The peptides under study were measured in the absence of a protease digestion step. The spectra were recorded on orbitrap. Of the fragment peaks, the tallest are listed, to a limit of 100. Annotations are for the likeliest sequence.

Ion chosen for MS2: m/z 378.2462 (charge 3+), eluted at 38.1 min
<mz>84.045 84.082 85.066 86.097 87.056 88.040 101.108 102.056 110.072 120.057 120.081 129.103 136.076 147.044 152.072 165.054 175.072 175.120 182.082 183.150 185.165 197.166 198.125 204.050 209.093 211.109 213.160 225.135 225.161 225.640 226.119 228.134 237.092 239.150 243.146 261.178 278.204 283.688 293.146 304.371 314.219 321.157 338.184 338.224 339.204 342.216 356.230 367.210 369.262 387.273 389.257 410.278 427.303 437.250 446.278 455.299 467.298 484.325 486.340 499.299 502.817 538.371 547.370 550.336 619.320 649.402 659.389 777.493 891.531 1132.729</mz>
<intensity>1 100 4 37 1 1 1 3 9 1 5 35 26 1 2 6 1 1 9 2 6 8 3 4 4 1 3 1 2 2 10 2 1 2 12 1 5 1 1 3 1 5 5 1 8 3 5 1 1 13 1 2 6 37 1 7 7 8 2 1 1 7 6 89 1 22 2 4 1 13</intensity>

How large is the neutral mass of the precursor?
Taking the proton mass 1.00728 off the m/z and then multiplying by 3 gives 1131.717 Da.

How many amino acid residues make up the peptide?
Its length is 9 residues.

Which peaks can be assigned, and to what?
84.08  imm. K-NH3
86.10  imm. L/I
87.06  imm. N
101.11  a1
136.08  imm. Y
182.08  y1
185.17  internal VL-CO
213.16  internal VL
225.16  b2-NH3
228.13  internal IN
243.15  internal NK
283.69  b5-NH3²⁺
321.16  y2-NH3
338.18  y2
338.22  b3-H2O
339.20  b3-NH3
342.22  internal NKV
356.23  b3
369.26  internal LVR
389.26  y6²⁺
437.25  y3
446.28  y7²⁺
455.30  internal INKV
467.30  b4-NH3
484.33  b4
502.82  y8²⁺
550.34  y4
649.40  y5
777.49  y6
891.53  y7
1132.73  precursor

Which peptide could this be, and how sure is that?
KINKVLVRY
P(correct): 99%

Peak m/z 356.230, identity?
The signal at m/z 356.230 is annotated b3: the first 3 residues (KIN), charge 1+.

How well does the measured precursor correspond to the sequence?
The theoretical value, m/z 378.2449, yields a relative error of +3.5 ppm.

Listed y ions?
y1, y2, y3, y4, y5, y6, y7 and y8.